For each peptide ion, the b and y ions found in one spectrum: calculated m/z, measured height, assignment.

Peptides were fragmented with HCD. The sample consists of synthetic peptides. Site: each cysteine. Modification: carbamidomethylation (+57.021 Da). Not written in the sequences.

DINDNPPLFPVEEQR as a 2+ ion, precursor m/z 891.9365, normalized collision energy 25
175.1190 2 y1
229.1183 5 b2
303.1775 3 y2
343.1612 5 b3
432.2201 3 y3
458.1881 6 b4
557.7982 2 y9^2
561.2627 5 y4
572.2311 12 b5
606.3246 100 y10^2
660.3311 1 y5
663.3461 4 y11^2
669.2839 5 b6
757.3839 56 y6
777.8810 2 y13^2
879.4207 3 b8
904.4523 21 y7
1017.5364 3 y8
1026.4891 8 b9
1114.5891 33 y9
1211.6418 64 y10
1325.6848 7 y11
1440.7118 3 y12

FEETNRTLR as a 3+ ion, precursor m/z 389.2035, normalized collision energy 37
175.1190 100 y1
277.1183 3 b2
288.2030 12 y2
330.2010 3 y5^2
380.7249 17 y6^2
389.2507 23 y3
445.2462 33 y7^2
509.7674 40 y8^2

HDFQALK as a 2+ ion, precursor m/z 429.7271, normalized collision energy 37
147.1128 62 y1
253.0931 100 b2
260.1969 19 y2
264.6137 12 b4^2
331.2340 14 y3
400.1616 38 b3
459.2926 3 y4
528.2201 83 b4
599.2573 48 b5
606.3610 7 y5
712.3413 2 b6
721.3879 10 y6

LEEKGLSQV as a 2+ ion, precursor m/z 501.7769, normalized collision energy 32
118.0863 90 y1
243.1339 100 b2
246.1448 10 y2
333.1768 8 y3
372.1765 14 b3
379.2082 8 b7^2
557.2930 24 b5
631.3774 20 y6
670.3770 24 b6
757.4091 27 b7
760.4199 53 y7
885.4677 35 b8
889.4625 22 y8

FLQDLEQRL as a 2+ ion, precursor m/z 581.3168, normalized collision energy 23
261.1598 44 b2
288.2030 9 y2
389.2183 21 b3
416.2616 17 y3
451.2405 59 y7^2
504.2453 12 b4
507.7826 18 y8^2
515.7695 19 b8^2
545.3042 36 y4
617.3293 8 b5
658.3882 19 y5
746.3719 5 b6
773.4152 68 y6
874.4305 2 b7
901.4738 100 y7
1014.5579 7 y8

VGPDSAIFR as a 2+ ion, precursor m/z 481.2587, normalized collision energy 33
157.0972 9 b2
175.1190 18 y1
322.1874 16 y2
403.2138 78 y7^2
431.7245 13 y8^2
435.2714 24 y3
506.3085 25 y4
593.3406 86 y5
708.3675 100 y6
805.4203 30 y7
862.4418 62 y8

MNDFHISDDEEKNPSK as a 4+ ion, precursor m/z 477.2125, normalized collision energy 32
147.1128 74 y1
234.1448 29 y2
246.0907 13 b2
287.1714 12 y5^2
316.1541 2 y8^3
323.1261 4 b5^2
331.1976 100 y3
351.6927 20 y6^2
361.1176 14 b3
416.2140 15 y7^2
445.2405 63 y4
466.8880 52 y12^3
473.7274 55 y8^2
508.1860 2 b4
515.9108 35 y13^3
531.2409 19 y9^2
554.2532 37 y14^3
573.3355 40 y5
574.7570 94 y10^2
592.2675 80 y15^3
631.2990 67 y11^2
645.2449 9 b5
699.8284 56 y12^2
702.3781 30 y6
731.3012 4 b12^2
758.3290 2 b6
773.3626 15 y13^2
830.8761 7 y14^2
831.4207 10 y7
836.8490 2 b14^2
845.3610 2 b7
946.4476 8 y8
960.3880 2 b8
1061.4746 8 y9
1075.4149 4 b9
1148.5066 21 y10
1204.4575 2 b10
1261.5907 7 y11

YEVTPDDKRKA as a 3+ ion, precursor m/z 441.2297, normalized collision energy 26
251.6766 5 y4^2
293.1132 37 b2
309.1901 18 y5^2
366.7036 2 y6^2
374.2510 2 y3
392.1816 2 b3
415.2299 100 y7^2
465.7538 48 y8^2
493.2293 2 b4
502.3460 7 y4
515.2880 76 y9^2
579.8093 63 y10^2
617.3729 5 y5
732.3999 5 y6
829.4526 40 y7
930.5003 4 y8

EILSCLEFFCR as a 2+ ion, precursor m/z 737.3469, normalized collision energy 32
175.1190 9 y1
243.1339 70 b2
335.1496 12 y2
356.2180 11 b3
443.2500 2 b4
482.2180 22 y3
516.2255 8 y7^2
603.2807 3 b5
616.2836 2 y9^2
629.2864 45 y4
758.3290 52 y5
871.4131 46 y6
1031.4437 47 y7
1118.4757 100 y8
1231.5598 49 y9

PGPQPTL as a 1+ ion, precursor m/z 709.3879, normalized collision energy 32
155.0815 11 b2
233.1496 6 y2
252.1343 6 b3
330.2024 51 y3
380.1928 100 b4
458.2609 3 y4
477.2456 7 b5
555.3137 14 y5
578.2933 6 b6
612.3351 7 y6

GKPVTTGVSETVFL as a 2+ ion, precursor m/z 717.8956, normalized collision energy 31
132.1019 5 y1
186.1237 18 b2
279.1703 100 y2
382.2449 4 b4
483.2926 6 b5
529.2798 5 b11^2
584.3402 3 b6
641.3617 3 b7
740.4301 14 b8
827.4622 4 b9
956.5048 9 b10
1057.5524 25 b11
1156.6208 41 b12
1303.6892 4 b13

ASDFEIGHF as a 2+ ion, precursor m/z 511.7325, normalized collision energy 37
159.0764 35 b2
166.0863 12 y1
274.1034 23 b3
303.1452 100 y2
360.1666 92 y3
375.1845 2 y6^2
421.1718 1 b4
473.2507 51 y4
602.2933 29 y5
749.3617 23 y6
864.3887 15 y7
951.4207 6 y8